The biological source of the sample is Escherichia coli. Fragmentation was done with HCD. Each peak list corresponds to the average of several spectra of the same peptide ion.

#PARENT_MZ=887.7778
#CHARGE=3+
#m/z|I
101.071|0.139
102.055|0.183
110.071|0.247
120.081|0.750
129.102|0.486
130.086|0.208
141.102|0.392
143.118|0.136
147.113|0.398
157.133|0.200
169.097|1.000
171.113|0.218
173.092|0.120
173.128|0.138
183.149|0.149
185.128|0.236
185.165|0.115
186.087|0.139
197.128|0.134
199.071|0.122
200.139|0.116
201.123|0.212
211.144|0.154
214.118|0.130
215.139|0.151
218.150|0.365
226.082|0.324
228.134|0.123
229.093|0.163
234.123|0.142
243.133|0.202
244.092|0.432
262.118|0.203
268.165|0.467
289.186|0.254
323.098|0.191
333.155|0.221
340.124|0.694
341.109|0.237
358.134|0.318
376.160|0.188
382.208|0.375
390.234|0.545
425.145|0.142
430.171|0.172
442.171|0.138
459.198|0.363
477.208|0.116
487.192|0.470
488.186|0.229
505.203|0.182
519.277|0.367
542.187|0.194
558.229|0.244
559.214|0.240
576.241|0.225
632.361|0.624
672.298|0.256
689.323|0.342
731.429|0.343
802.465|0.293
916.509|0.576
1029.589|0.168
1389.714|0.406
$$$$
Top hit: ENNFALPAVNCVGTDSINAVLETAAK, firm
Chemical formula: C114H185N31O40S
Monoisotopic mass: 2660.3116 Da
Explained intensity: 87%
Backbone bonds with an ion: 16 of 25
Order not fixed by the main ion series: E1-N2, P7-V12, G13-S16
Labelled peaks:
102.06 → a1
120.08 → F immonium
129.10 → y1-H2O
130.09 → y1-NH3
141.10 → PA-CO internal
143.12 → AV-CO internal
147.11 → y1
157.13 → AL-CO internal
169.10 → PA internal
171.11 → AV internal
173.09 → TA internal
183.15 → LP-CO internal
185.13 → AL internal
186.09 → NA internal
200.14 → y2-H2O
201.12 → y2-NH3
211.14 → LP internal
214.12 → VN internal
215.14 → LE-CO internal
218.15 → y2
226.08 → b2-H2O
228.13 → IN internal
229.09 → NN internal
234.12 → NF-CO internal
243.13 → LE internal
244.09 → b2
262.12 → NF internal
268.17 → PAV internal
289.19 → y3
333.16 → NFA internal
340.12 → b3-H2O
341.11 → b3-NH3
358.13 → b3
376.16 → NNF internal
382.21 → PAVN internal
390.23 → y4
477.21 → a4
487.19 → b4-H2O
505.20 → b4
519.28 → y5
558.23 → b5-H2O
559.21 → b5-NH3
576.24 → b5
632.36 → y6
672.30 → b6-NH3
689.32 → b6
731.43 → y7
802.47 → y8
916.51 → y9
1029.59 → y10
1389.71 → y14